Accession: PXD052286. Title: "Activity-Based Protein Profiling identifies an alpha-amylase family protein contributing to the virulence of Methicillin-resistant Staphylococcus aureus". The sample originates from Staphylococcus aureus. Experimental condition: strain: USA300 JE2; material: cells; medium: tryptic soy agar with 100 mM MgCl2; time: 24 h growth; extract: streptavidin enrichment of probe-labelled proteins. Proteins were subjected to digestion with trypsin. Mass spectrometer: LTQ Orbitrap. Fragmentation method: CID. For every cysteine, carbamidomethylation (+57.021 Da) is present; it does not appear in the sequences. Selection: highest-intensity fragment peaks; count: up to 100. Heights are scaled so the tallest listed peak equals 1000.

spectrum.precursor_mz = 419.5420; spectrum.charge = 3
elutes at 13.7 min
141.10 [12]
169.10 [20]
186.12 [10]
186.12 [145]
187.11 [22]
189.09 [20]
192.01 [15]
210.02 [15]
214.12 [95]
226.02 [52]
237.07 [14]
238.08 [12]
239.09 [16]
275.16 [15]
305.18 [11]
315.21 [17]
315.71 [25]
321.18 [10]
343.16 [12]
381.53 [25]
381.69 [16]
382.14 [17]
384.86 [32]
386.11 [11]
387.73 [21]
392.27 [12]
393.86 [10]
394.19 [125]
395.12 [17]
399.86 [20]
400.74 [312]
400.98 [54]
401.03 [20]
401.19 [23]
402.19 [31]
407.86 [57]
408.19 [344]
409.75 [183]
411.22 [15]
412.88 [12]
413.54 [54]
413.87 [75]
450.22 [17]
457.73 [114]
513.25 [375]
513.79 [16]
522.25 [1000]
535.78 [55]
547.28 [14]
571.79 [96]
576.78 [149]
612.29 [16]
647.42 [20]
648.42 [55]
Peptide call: NVEIHDVESSK
Confidence: 99%
Modifications: none; Calculated mass: 1255.6044 Da; Matched intensity: 52%; Bonds covered: 6 of 10; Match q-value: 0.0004; Observed mass: 1255.604 Da; Order not shown by the fragments: H5-V7, S9-K11
Marked peaks: 321.18 -> y3 +SSK, 450.22 -> y4 +E, 401.19 -> y7²⁺ +HDV, 457.73 -> y8²⁺ +I, 522.25 -> y9²⁺ +E, 571.79 -> y10²⁺ +V, 381.53 -> y10³⁺, 214.12 -> b2 +NV, 343.16 -> b3 +E, 513.25 -> y9-H2O²⁺, 186.12 -> a2, 413.54 -> p-H2O³⁺, 413.87 -> p-NH3³⁺